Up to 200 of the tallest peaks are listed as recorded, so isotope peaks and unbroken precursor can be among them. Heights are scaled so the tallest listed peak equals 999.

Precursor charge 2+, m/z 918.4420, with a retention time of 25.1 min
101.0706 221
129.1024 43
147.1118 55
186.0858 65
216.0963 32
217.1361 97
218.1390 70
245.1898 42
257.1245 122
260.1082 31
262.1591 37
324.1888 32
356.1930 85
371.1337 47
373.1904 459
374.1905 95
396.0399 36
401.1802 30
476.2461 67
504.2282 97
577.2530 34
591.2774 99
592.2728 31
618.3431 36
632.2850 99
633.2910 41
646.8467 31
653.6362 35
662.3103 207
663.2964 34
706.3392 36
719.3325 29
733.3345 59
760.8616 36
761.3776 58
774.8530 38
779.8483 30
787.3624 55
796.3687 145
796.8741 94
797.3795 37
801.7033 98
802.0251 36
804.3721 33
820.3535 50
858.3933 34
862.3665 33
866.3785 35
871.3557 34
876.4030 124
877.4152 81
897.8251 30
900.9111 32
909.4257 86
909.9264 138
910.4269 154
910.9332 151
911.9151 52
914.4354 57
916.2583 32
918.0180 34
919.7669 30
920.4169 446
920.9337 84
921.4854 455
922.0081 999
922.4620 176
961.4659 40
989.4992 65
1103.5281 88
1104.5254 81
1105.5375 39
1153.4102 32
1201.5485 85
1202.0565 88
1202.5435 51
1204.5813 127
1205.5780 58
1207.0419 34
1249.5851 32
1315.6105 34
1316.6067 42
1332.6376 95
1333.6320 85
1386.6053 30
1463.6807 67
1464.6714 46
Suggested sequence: MIQMQTNLDVADNSGAK
Assignment confidence: strong
Alternatives: nothing close
Elemental formula: C74H126N22O28S2
Matched intensity: 46%
Bond coverage: 12 of 16
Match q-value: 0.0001
Species: Methylotuvimicrobium alcaliphilum
Observed mass: 1834.869 Da
Residues whose order the peaks leave open: M1-I2, N13-A16
Interpreted peaks:
373.1904: b3
101.0706: Q immonium
662.3103: y7
910.4269: p-NH3++ 13C
910.9332: p-NH3++ 13C2
796.3687: y15++
909.9264: p-NH3++
1204.5813: y12
876.4030: y9
632.2850: b5
591.2774: y6
504.2282: b4
217.1361: a2
1332.6376: y13
374.1905: b3 13C
796.8741: y15++ 13C
1103.5281: y11
909.4257: p-H2O++
1333.6320: y13 13C
1104.5254: y11 13C
1463.6807: y14
476.2461: y5
989.4992: y10
733.3345: b6
1205.5780: y12 13C
761.3776: y8
147.1118: y1
787.3624: y15-H2O++
1464.6714: y14 13C
129.1024: y1-H2O
1316.6067: y13-NH3 13C
633.2910: b5 13C
1105.5375: y11 13C2
797.3795: y15++ 13C2
858.3933: y9-H2O
1315.6105: y13-NH3
216.0963: int(SGA)

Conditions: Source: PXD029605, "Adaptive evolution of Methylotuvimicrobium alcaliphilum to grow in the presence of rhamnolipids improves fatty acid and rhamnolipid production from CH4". The material is from Methylotuvimicrobium alcaliphilum 20Z. Batch cultures in 10 ml Pi medium (3% NaCl) under methane:air at 30°C; cells harvested at 24 and 48 h, stored at −80°C; whole-proteome digestion and LC-MS/MS per published protocol; label-free NSAF quantification. Recorded for this sample: material: cells; medium: Pi medium with methane. Digestion enzyme: trypsin. Acquisition instrument: 6550 iFunnel Q-TOF LC/MS.